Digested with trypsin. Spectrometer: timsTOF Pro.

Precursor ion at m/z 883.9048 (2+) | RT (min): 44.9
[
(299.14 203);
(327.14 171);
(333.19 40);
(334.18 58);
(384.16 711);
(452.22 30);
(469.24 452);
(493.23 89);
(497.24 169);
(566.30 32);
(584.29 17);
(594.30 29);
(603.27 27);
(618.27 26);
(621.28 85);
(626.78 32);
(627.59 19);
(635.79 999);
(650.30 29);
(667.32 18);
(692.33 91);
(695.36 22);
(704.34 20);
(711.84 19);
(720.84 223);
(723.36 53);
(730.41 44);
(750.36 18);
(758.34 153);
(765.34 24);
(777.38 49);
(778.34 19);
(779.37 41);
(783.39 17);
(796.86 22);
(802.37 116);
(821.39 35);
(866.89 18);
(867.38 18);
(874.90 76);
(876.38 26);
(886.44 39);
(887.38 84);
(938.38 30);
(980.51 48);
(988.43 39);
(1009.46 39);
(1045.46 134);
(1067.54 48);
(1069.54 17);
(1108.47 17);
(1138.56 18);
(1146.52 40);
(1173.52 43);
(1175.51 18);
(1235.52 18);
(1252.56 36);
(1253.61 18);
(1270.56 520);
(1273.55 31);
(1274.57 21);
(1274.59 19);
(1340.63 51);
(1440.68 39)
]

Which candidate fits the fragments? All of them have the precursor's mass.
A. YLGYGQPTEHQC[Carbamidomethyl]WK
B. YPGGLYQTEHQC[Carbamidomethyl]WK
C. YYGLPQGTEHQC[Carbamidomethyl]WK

C - YYGLPQGTEHQC[Carbamidomethyl]WK.

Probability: 99%
Fragment matches: 333.19: y2 | 493.23: y3 | 621.28: y4 | 758.34: y5 | 887.38: y6 | 988.43: y7 | 1045.46: y8 | 1173.52: y9 | 1270.56: y10 | 635.79: y10++ | 692.33: y11++ | 1440.68: y12 | 720.84: y12++ | 802.37: y13++ | 327.14: b2 | 384.16: b3 | 497.24: b4 | 594.30: b5 | 779.37: b7 | 1009.46: b9 | 1146.52: b10 | 603.27: y4-H2O | 1252.56: y10-H2O | 626.78: y10-H2O++ | 711.84: y12-H2O++ | 704.34: b6-H2O | 299.14: a2 | 469.24: a4 | 566.30: a5 | 874.90: precursor-H2O++ | 334.18: internal YGL